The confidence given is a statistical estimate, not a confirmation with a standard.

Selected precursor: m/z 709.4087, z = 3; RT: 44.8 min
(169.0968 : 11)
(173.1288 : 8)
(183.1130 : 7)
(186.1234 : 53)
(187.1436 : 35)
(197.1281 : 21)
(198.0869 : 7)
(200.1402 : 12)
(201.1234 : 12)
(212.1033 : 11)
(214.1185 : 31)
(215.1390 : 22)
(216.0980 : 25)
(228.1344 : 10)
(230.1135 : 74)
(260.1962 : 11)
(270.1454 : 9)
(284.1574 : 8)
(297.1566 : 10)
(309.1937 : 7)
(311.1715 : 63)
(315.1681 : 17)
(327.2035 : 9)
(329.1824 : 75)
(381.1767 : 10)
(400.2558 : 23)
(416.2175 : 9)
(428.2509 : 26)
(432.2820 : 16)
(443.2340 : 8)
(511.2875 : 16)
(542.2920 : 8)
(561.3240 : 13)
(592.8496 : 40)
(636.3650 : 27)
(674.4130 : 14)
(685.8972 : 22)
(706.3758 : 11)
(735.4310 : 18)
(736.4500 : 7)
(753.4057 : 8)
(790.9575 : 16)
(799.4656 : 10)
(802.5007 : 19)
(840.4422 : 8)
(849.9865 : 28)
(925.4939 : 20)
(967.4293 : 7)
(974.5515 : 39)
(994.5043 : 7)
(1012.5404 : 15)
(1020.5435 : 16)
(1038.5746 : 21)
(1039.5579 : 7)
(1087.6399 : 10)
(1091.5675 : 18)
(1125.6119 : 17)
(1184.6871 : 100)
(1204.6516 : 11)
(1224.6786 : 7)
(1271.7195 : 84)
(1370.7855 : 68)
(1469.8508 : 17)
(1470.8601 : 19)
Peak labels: {"260.1962": "y_2 +IK", "432.2820": "y_4 +TA", "561.3240": "y_5 +E", "674.4130": "y_6 +L", "802.5007": "y_7 +K", "974.5515": "y_9 +GD", "1087.6399": "y_10 +L", "1184.6871": "y_11 +P", "592.8496": "y_11++", "1271.7195": "y_12 +S", "636.3650": "y_12++", "1370.7855": "y_13 +V", "685.8972": "y_13++", "1469.8508": "y_14 +V", "735.4310": "y_14++", "799.4656": "y_15++ +Q", "849.9865": "y_16++ +T", "215.1390": "b_2 +LT", "329.1824": "b_3 +N", "428.2509": "b_4 +V", "790.9575": "y_15-NH3++", "197.1281": "b_2-H2O", "311.1715": "b_3-H2O", "511.2875": "b_5-H2O", "925.4939": "b_9-NH3", "187.1436": "a_2", "400.2558": "a_4", "173.1288": "int VT-CO", "183.1130": "int VT-H2O", "186.1234": "int NV-CO", "198.0869": "int TN-H2O", "200.1402": "int QV-CO", "201.1234": "int VT", "212.1033": "int TQ-H2O", "214.1185": "int NV", "216.0980": "int TN", "228.1344": "int QV", "230.1135": "int TQ", "297.1566": "int TNV-H2O", "315.1681": "int TNV", "327.2035": "int QVV", "1470.8601": "y_14 iso1"}
Best candidate: LTNVTQVVSPLGDKLETAIK
Assignment confidence: confident, 99%
Alternative assignments: none
Formula: C94H164N24O31
Precursor mass error: +2.3 ppm
Explained intensity: 84%
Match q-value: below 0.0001
Source protein: Exocyst complex component SEC10 (SEC10, Q06245)

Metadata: The sample derives from Saccharomyces cerevisiae. The sample: method: Orbitrap Fusion Lumos, C-terminal FLAG tag dataset. The digest was prepared with trypsin.